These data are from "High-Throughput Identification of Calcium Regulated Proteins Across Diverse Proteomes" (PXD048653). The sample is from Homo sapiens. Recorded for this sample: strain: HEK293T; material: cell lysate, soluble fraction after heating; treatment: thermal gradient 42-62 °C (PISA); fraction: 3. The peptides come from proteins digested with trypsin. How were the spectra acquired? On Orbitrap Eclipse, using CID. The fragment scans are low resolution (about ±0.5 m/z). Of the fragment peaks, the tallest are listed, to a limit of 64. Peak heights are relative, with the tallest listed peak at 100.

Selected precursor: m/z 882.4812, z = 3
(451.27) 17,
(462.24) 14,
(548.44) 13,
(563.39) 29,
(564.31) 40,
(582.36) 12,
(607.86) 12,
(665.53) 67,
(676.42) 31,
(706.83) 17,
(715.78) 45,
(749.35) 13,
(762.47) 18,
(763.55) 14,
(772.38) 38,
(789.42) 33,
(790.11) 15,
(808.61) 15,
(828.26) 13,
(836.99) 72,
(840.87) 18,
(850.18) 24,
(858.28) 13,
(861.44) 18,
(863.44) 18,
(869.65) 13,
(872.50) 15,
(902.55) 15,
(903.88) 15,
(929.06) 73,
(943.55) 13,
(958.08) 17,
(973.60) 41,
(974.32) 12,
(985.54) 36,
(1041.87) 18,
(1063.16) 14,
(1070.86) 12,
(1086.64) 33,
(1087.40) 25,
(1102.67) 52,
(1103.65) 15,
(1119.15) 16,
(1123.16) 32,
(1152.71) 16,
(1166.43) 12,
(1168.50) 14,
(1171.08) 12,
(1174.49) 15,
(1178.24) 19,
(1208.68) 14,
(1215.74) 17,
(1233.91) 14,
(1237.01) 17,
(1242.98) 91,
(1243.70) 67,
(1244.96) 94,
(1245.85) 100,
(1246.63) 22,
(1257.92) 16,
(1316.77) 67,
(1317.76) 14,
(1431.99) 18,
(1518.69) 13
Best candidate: [TMTpro]-K[TMTpro]TC[Carbamidomethyl]ESDTLEALLLTASER, confident, 99%
Modifications: a TMTpro tag on the N-terminus, a TMTpro tag on K1 and carbamidomethylation on C3 | Error: -0.8 ppm | Explained intensity: 38% | Backbone bonds with an ion: 11 of 17 | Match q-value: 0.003 | From protein: UDP-glucose:glycoprotein glucosyltransferase 1 (UGGT1, Q9NYU2) | Position in protein: 157-174 | Taxon: Homo sapiens
Assignments:
m/z 462.24: y(4)+
m/z 563.39: y(5)+
m/z 676.42: y(6)+
m/z 789.42: y(7)+
m/z 902.55: y(8)+
m/z 973.60: y(9)+
m/z 1102.67: y(10)+
m/z 1215.74: y(11)+
m/z 1316.77: y(12)+
m/z 564.31: b(4)++
m/z 607.86: b(5)++
m/z 665.53: b(6)++
m/z 836.99: b(9)++
m/z 872.50: b(10)++
m/z 929.06: b(11)++
m/z 985.54: b(12)++
m/z 1119.15: b(15)-H2O++
m/z 1103.65: y(10)+ 13C
m/z 1317.76: y(12)+ 13C